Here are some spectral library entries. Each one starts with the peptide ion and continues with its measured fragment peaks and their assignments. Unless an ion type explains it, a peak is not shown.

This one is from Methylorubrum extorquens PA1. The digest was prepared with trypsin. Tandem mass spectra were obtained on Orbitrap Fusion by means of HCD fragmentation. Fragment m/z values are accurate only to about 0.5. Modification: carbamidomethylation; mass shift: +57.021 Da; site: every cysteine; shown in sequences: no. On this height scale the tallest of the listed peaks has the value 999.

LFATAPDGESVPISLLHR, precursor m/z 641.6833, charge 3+
120.12 ... 202 (imm F); 261.11 ... 412 (b2); 312.19 ... 96 (y2)
575.93 ... 184 (y10 2+); 625.41 ... 319 (y5); 710.49 ... 999 (y13 2+)
745.99 ... 136 (y14 2+); 831.89 ... 94 (y16 2+); 835.56 ... 769 (y7)
836.65 ... 314 (y7 isotope); 1021.66 ... 90 (y9)
Assignment confidence: 99%